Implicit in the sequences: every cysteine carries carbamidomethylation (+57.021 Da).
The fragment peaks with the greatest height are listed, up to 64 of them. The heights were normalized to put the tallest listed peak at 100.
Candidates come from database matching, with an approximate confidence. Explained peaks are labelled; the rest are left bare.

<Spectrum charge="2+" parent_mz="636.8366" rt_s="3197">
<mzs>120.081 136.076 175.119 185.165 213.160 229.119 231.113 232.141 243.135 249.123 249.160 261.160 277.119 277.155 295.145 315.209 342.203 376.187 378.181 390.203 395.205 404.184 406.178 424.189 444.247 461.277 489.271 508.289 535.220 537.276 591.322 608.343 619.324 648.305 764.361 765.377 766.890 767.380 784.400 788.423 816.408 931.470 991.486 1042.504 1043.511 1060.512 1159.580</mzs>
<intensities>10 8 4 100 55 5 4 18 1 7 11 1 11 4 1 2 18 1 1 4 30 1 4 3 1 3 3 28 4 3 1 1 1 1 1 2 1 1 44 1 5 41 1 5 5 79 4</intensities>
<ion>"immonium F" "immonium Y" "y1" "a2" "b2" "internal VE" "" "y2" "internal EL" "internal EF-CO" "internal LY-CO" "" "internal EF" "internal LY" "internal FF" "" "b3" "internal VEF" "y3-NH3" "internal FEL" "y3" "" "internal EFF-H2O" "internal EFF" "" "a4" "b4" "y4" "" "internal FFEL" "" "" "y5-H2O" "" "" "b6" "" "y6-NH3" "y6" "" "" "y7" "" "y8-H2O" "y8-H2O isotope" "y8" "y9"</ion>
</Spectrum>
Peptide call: LVEFFELYGR, probability 99%
Modifications: none; Formula: C62H89N13O16; Monoisotopic mass: 1271.6550 Da; Protein: Terminal nucleotidyltransferase 4A (TENT4A, Q5XG87); Position in protein: 433-442; Organism: Homo sapiens; Observed mass: 1271.659 Da

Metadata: Source organism: Homo sapiens. The peptide ions were fragmented by HCD.